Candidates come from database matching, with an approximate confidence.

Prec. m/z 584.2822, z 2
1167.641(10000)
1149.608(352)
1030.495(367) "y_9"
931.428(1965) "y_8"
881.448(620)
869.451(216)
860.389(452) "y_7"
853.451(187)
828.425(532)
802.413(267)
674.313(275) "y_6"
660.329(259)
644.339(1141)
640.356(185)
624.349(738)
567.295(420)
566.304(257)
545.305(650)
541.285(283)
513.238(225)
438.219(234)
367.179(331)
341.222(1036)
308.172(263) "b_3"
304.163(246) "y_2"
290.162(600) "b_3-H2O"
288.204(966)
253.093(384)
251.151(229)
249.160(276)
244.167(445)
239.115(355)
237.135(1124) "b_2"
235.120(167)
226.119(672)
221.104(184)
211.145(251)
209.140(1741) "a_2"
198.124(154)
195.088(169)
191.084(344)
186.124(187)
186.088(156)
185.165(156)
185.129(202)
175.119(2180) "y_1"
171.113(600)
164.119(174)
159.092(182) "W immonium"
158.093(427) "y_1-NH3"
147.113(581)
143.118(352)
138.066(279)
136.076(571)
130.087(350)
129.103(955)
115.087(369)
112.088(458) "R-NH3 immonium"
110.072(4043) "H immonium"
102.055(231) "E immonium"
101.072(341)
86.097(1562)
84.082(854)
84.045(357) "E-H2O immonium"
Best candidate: HVAWGSPEER, confident
Mods: none
Calculated mass: 1166.5469 Da
Error: +2.5 ppm
Intensity explained: 33%
Bond coverage: 6 of 9
Protein: RDD family protein (SRIMR7_25640, A0ABY3Z5D6)
Position in protein: 116-125
Stretches of unproven order: G5-E8

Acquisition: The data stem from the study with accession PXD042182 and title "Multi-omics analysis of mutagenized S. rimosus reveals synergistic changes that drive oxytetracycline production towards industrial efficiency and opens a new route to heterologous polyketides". Species sampled: Streptomyces rimosus subsp. rimosus. Recorded for this sample: material: cells. The peptides come from proteins digested with trypsin. Data acquired on Q Exactive HF. Processing: isotope clusters collapsed and converted to charge 1; other peaks left as measured.